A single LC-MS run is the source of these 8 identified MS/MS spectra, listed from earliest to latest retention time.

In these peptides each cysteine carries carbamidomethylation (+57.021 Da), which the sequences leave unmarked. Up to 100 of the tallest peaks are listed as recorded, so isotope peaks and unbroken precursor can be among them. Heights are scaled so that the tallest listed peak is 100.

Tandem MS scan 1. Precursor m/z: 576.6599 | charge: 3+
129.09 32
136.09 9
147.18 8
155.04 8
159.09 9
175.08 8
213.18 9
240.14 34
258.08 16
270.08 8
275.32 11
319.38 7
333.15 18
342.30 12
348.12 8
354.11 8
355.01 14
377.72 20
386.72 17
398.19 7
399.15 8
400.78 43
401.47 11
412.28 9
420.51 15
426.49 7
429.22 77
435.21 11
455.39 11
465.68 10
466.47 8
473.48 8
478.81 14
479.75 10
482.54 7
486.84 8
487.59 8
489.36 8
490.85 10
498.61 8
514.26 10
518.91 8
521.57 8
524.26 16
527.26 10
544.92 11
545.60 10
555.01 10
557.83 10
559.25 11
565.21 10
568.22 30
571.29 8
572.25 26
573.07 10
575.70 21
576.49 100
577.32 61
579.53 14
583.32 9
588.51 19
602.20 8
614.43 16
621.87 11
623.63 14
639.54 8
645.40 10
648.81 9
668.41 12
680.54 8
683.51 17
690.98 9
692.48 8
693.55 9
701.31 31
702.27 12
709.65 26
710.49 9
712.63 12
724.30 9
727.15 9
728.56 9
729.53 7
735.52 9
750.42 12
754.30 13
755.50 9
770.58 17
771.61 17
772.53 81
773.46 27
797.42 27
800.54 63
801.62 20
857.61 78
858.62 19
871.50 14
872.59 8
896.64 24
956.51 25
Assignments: 129.09 y1-H2O | 147.18 y1 | 275.32 y2 | 386.72 b9(2+) | 400.78 y7(2+) | 478.81 y9(2+) | 487.59 y4 | 527.26 b6 | 557.83 y11(2+) | 588.51 y5 | 614.43 b7 | 701.31 b8 or y15(2+) | 772.53 b9 | 773.46 b9 iso1 | 800.54 y7 | 801.62 y7 iso1 | 857.61 y8 | 858.62 y8 iso1 | 871.50 b10 | 872.59 b10 iso1 | 956.51 y9
Sequences that fit:
1. KAQAAGSSAVGPDTVIKK: 99%

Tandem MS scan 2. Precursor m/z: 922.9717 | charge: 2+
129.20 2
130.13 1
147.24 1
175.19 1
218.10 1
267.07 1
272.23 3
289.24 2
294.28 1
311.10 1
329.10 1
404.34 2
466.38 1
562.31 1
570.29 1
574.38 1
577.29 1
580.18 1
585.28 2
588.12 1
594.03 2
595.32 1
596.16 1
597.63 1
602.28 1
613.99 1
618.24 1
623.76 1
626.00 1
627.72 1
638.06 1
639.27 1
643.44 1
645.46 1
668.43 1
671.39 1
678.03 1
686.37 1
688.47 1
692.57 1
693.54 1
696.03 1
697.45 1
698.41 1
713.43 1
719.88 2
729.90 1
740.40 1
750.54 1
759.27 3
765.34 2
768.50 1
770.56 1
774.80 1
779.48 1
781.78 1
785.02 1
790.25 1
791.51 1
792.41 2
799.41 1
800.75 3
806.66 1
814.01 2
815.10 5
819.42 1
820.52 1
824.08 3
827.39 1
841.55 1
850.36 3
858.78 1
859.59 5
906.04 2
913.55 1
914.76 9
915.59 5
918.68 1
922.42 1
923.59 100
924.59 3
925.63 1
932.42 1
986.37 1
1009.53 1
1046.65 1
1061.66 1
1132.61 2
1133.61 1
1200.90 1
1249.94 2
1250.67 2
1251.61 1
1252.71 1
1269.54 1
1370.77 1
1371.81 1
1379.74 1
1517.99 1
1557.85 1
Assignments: 129.20 y1-H2O | 147.24 y1 | 218.10 y2 | 272.23 y3-NH3 | 289.24 y3 | 311.10 b3-H2O | 329.10 b3 | 404.34 y4 | 466.38 b4 | 574.38 y6 | 577.29 b5-H2O | 595.32 b5 | 597.63 y11(2+) | 626.00 y12(2+) | 671.39 y7-NH3 | 688.47 y7 | 759.27 y14(2+) | 799.41 b7 | 819.42 y8 | 918.68 y9 | 1009.53 b9-NH3 | 1046.65 y10 | 1250.67 y12 | 1251.61 y12 iso1 | 1370.77 b12 | 1379.74 y13
Sequences that fit:
1. KAEHEGFKVMNVADAAK: 99%

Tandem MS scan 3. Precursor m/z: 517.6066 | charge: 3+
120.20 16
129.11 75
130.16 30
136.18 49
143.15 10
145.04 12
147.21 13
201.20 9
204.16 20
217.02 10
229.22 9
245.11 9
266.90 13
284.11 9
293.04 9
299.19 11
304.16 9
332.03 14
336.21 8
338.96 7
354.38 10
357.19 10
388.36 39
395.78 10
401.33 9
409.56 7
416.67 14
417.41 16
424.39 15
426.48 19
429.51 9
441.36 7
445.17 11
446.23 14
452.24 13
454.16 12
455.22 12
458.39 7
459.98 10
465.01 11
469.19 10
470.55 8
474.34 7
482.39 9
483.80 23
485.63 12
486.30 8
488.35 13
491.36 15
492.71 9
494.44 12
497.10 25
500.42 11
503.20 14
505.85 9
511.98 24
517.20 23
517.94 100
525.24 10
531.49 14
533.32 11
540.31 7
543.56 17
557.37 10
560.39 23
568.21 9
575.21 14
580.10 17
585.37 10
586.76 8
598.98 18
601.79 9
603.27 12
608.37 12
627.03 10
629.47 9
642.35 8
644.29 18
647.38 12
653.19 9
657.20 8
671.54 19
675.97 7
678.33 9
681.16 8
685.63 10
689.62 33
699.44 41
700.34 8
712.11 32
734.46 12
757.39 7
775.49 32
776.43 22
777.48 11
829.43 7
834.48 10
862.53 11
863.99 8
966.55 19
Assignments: 129.11 y1-H2O | 136.18 imm(Y) | 147.21 y1 | 204.16 y2 | 357.19 b3 | 483.80 y9(2+) | 486.30 b4 | 511.98 p-H2O(3+) | 533.32 y10(2+) | 560.39 y5 | 585.37 b5 | 642.35 b6 | 689.62 y6 | 699.44 b7 | 700.34 b7 iso1 | 712.11 y13(2+) | 862.53 b8 | 966.55 y9
Sequences that fit:
1. KLDEVGGYEDLKGK: 99%

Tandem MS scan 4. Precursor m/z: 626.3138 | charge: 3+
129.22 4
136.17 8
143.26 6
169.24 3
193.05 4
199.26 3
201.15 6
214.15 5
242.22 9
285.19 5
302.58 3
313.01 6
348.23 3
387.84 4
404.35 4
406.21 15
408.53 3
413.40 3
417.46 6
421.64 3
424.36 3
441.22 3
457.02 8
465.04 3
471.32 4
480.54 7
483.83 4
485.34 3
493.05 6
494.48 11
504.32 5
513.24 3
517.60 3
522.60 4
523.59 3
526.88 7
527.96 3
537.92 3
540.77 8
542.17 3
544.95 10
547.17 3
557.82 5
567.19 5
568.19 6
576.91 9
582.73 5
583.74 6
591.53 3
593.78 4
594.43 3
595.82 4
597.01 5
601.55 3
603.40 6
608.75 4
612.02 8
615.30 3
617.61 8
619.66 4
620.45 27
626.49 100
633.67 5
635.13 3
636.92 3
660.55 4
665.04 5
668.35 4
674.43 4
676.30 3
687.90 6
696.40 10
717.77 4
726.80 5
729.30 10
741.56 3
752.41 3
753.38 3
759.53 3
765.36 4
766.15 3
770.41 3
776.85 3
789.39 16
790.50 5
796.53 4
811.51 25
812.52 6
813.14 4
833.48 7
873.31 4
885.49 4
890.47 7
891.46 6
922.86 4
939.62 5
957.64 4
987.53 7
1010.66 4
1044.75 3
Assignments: 136.17 imm(Y) | 494.48 b9(2+) or y8(2+) | 504.32 b4 | 544.95 y9(2+) | 591.53 b11(2+) | 603.40 b5 | 620.45 p-H2O(3+) | 674.43 b6 | 696.40 y5 | 789.39 b7 | 790.50 b7 iso1 | 833.48 y6
Sequences that fit:
1. RSFIVADTPGHEQYTR: 99%

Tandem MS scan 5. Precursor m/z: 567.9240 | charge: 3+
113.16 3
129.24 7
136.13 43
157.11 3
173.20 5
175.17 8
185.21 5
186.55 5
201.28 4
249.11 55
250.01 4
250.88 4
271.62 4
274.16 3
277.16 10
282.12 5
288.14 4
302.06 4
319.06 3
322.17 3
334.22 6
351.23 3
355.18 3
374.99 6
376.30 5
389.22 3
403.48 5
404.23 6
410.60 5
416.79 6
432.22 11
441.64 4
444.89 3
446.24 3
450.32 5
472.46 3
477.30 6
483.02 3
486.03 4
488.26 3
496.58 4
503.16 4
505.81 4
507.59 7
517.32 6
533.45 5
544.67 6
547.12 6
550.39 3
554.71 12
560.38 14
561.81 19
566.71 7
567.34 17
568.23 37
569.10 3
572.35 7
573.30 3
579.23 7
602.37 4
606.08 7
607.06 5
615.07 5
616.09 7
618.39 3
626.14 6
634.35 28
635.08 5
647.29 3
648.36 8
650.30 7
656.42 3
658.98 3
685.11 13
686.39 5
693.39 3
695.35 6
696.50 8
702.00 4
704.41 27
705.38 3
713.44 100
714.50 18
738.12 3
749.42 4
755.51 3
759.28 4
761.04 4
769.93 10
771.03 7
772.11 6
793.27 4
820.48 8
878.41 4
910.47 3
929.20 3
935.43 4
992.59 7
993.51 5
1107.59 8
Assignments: 136.13 imm(Y) | 157.11 y1-H2O | 175.17 y1 | 249.11 a2 | 277.16 b2 | 288.14 y2 | 334.22 b3 | 432.22 y4 | 554.71 y10(2+) | 560.38 y5 | 634.35 y11(2+) | 685.11 y12(2+) | 704.41 y13-H2O(2+) | 713.44 y13(2+) | 769.93 y14(2+) | 820.48 y7 | 935.43 y8 | 992.59 y9 | 993.51 y9 iso1 | 1107.59 y10
Sequences that fit:
1. YLGTCDGDMEKGSLR: 99%

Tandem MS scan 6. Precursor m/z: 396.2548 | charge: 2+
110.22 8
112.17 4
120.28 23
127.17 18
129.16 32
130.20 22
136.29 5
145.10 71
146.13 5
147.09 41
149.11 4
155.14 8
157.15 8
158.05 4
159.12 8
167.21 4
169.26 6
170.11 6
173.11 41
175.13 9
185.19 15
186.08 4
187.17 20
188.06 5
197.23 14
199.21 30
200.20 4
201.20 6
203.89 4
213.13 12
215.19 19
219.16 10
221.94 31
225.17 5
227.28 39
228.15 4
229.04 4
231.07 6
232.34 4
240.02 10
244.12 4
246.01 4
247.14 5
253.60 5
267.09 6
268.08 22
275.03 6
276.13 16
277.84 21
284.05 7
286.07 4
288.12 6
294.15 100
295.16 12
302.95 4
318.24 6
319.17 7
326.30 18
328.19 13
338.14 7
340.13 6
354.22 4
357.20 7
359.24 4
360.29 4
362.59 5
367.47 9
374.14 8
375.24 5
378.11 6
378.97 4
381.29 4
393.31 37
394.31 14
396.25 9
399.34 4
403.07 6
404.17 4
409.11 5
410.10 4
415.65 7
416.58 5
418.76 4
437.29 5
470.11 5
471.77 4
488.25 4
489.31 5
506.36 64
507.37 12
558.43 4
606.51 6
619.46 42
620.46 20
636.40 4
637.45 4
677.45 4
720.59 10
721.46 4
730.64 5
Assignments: 129.16 y1-H2O | 145.10 a2 | 147.09 y1 | 155.14 b2-H2O | 173.11 b2 | 268.08 b3-H2O | 276.13 y2-H2O | 294.15 y2 | 381.29 b4-H2O | 393.31 y3 | 399.34 b4 | 489.31 y4-NH3 | 506.36 y4 | 507.37 y4 iso1 | 619.46 y5 | 620.46 y5 iso1 | 720.59 y6 | 721.46 y6 iso1
Sequences that fit:
1. ATLLVFK: 99%

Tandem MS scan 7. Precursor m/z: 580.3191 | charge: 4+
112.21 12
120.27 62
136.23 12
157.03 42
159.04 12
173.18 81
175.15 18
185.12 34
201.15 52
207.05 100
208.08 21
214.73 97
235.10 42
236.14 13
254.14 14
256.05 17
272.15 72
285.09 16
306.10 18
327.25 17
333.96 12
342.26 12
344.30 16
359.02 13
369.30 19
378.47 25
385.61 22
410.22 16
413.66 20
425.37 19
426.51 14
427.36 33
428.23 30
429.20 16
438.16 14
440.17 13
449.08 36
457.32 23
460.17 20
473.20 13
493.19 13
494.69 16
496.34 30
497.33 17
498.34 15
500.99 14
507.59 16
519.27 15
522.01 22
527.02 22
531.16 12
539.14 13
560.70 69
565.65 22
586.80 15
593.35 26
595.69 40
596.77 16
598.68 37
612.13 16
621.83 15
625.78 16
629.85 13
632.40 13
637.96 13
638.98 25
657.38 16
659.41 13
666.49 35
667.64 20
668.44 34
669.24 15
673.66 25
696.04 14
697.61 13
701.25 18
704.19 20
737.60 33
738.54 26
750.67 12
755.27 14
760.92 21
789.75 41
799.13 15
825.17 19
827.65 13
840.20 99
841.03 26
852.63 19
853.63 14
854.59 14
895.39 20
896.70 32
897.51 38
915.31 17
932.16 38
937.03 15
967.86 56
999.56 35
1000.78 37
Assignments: 157.03 y1-H2O | 173.18 a2 | 175.15 y1 | 201.15 b2 | 214.73 y3(2+) | 254.14 b3-H2O | 272.15 b3 | 410.22 y3-H2O | 668.44 y12(2+) | 704.19 y13(2+) | 760.92 y14(2+) | 789.75 y15(2+) | 840.20 y16(2+) | 896.70 y17(2+) | 932.16 y18(2+) | 967.86 y19(2+)
Sequences that fit:
1. SLALAAITGNAAHIIATDADPRR: 99%

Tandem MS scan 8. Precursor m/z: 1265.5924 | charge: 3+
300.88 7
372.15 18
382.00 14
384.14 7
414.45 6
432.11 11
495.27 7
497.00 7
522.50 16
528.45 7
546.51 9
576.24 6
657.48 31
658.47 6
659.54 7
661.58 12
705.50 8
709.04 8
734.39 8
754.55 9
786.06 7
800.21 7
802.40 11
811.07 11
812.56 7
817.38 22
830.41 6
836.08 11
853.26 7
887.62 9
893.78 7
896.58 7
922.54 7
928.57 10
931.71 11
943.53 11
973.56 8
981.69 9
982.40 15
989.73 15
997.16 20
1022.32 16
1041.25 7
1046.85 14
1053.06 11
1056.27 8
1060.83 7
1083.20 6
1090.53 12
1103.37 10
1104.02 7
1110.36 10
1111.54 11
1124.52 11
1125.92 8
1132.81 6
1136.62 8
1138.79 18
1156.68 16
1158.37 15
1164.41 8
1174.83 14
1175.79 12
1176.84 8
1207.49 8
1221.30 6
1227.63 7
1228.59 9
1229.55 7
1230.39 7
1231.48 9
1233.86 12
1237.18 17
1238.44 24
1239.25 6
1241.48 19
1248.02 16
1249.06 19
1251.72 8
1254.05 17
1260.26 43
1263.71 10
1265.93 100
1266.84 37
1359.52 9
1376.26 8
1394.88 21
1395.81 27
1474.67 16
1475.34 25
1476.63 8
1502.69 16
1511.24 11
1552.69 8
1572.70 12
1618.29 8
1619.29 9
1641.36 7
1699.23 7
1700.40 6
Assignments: 372.15 y4 | 522.50 y9(2+) | 528.45 y5 | 657.48 y6 | 658.47 y6 iso1 | 811.07 y14(2+) | 928.57 y8 | 931.71 y17(2+) | 982.40 y18(2+) | 1022.32 b21-H2O(2+) | 1046.85 y19(2+) | 1103.37 y20(2+) | 1132.81 y31(3+) | 1138.79 y21(2+) | 1158.37 y10 | 1207.49 b12 | 1238.44 y23(2+) | 1359.52 y25(2+) | 1394.88 y26(2+) | 1474.67 y27(2+) | 1618.29 y30(2+)
Sequences that fit:
1. VGDGACDTACAEIQAALETAGLSVLYDDRDERPGAK: 99%

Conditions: Derived from Methylorubrum extorquens PA1. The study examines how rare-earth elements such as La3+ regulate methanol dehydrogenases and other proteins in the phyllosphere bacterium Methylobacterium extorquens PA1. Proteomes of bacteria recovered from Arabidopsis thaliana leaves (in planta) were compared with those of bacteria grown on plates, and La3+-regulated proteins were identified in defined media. Conditions of this sample: strain: PA1; material: bacterial cells. Proteolytic enzyme: trypsin. Instrument: Orbitrap Fusion, HCD. Fragment masses are of low resolution, good to about 0.5 m/z.